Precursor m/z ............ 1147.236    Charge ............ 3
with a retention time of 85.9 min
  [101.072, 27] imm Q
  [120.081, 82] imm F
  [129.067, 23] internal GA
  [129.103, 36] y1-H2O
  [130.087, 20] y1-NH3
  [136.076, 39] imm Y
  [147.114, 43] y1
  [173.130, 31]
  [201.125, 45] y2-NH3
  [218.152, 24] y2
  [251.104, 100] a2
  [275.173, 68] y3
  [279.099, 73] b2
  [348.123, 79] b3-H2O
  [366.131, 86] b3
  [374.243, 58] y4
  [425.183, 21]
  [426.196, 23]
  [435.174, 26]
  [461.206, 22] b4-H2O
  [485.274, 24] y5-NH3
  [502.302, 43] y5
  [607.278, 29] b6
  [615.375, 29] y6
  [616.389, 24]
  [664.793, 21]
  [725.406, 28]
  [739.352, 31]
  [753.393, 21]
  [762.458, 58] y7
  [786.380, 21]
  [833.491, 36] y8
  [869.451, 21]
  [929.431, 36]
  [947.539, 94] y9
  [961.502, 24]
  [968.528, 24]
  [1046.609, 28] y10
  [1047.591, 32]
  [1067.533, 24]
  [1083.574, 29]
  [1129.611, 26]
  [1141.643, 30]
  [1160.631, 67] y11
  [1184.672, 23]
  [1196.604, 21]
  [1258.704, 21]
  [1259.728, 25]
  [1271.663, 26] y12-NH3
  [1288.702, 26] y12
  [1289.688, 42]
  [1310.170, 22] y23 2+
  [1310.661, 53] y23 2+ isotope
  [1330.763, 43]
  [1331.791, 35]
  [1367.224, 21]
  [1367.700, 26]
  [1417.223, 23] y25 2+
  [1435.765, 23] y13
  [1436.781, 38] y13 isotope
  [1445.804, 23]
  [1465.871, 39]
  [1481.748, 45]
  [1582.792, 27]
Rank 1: DYSLGATLNNEQITTVDFFQNVNAFLQVGAK and a sodium ion in place of a proton (+21.982 Da), position not fixed by the fragments
Match probability: 0.90
Also possible: n/a

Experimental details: The biological material was derived from Saccharomyces cerevisiae. Sample details: material: mitochondria; genotype: wild type; method: Orbitrap Exploris 480, DDA positive mode. Proteolysis: trypsin. The method of fragmentation was HCD.